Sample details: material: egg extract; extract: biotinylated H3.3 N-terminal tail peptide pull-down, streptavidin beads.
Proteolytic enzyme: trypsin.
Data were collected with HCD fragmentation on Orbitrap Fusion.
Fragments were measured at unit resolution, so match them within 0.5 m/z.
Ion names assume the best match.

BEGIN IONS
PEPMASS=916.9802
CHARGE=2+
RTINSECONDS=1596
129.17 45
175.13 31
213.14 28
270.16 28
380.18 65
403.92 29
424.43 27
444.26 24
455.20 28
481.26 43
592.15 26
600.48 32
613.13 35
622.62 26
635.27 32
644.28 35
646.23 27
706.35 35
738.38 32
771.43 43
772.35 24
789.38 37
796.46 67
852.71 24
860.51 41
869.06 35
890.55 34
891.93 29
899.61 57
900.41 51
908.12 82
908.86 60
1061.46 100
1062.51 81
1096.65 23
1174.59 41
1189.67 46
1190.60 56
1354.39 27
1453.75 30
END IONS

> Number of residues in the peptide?
16 amino acid residues.

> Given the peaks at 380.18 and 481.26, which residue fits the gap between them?
Measured gap 101.08 versus residue mass 101.05: a match to threonine (T).

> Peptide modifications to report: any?
No.

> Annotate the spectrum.
y10 (1061.46) | y11 +K (1189.67) | y13 +TY (1453.75) | y15 2+ +EH (860.51) | b3 +LEH (380.18) | b4 +T (481.26) | b5 +Y (644.28) | b6 +K (772.35) | b9 +PVQ (1096.65) | b10 2+ +F (622.62) | y1-H2O (129.17) | y5-NH3 (444.26) | y8-H2O 2+ (424.43) | prec-H2O 2+ (908.12) | y10 13C (1062.51)

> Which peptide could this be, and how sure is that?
{"LEHTYKPVQFEGSLGK": 0.99}

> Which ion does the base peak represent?
Ion y10 is the peak at m/z 1061.46: the last 10 residues (PVQFEGSLGK), charge 1+.

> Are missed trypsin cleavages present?
No site was missed.

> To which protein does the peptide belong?
Protein PAT1 homolog 1 (patl1, Q32N92), residues 426 to 441 (other genes whose proteins hold it: 1).

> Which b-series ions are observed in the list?
b3, b4, b5, b6, b9 and b10.